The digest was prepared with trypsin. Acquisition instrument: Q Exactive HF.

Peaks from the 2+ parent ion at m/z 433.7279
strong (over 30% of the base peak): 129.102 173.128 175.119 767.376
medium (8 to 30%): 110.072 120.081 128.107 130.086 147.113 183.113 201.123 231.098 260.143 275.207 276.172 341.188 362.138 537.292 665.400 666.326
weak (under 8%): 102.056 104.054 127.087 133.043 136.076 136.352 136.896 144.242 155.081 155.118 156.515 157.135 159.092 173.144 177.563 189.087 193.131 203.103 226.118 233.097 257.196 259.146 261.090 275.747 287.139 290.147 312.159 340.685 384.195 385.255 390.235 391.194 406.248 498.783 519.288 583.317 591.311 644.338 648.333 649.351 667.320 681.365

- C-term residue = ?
  K (lysine).

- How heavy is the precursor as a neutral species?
  Neutral mass: 865.441 Da; formula: (m/z − 1.00728) × 2.

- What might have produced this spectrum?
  {"VTEMMKK": "99%"}

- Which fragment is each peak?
  147.113 = y1, 275.207 = y2, 406.248 = y3, 537.292 = y4, 666.326 = y5, 767.376 = y6, 384.195 = y6 2+, 201.123 = b2, 129.102 = y1-H2O, 130.086 = y1-NH3, 257.196 = y2-H2O, 183.113 = b2-H2O, 312.159 = b3-H2O, 173.128 = a2, 203.103 = TE-CO internal, 231.098 = TE internal, 233.097 = EM-CO internal, 260.143 = MK internal, 261.090 = EM internal, 362.138 = TEM internal, 102.056 = Imm-E, 104.054 = Imm-M

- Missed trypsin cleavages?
  1, after K6.

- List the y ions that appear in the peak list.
  y1, y2, y3, y4, y5 and y6.

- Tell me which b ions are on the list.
  b2.